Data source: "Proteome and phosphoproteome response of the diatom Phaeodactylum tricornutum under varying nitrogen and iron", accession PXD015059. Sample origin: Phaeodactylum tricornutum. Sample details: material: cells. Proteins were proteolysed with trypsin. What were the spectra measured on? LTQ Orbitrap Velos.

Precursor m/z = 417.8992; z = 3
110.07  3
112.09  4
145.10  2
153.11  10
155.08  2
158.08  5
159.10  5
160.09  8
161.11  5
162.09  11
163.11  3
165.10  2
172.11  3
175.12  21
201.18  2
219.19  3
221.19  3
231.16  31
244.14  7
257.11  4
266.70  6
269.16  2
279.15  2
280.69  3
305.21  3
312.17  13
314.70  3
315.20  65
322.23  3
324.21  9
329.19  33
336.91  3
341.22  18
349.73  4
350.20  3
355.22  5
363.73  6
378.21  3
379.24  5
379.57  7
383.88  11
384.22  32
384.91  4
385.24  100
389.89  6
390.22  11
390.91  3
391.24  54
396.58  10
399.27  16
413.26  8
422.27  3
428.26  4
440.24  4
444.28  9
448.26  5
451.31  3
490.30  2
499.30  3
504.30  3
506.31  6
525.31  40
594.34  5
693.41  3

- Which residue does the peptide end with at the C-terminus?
  Arginine, R.

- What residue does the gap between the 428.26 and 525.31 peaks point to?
  Peak-to-peak difference 97.05; matches proline (P), residue mass 97.05.

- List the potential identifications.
  [iTRAQ8plex]-RVS[Phospho]PVPGR (99%)

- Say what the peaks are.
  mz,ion
112.09,immonium R-NH3
155.08,PG internal
165.10,y3++
175.12,y1
231.16,b1++
280.69,b2++
305.21,intact tag
312.17,y3-NH3
315.20,b3-H3PO4++
329.19,y3
363.73,b4-H3PO4++
385.24,precursor-H3PO4+++
413.26,b5-H3PO4++
428.26,y4
490.30,b7-H3PO4++
525.31,y5
594.34,y6-H3PO4
693.41,y7-H3PO4

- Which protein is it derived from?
  Uncharacterized protein (PHATRDRAFT_48944, B7G8Y7), residues 101 to 108.

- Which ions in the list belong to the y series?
  y1, y3, y4 and y5.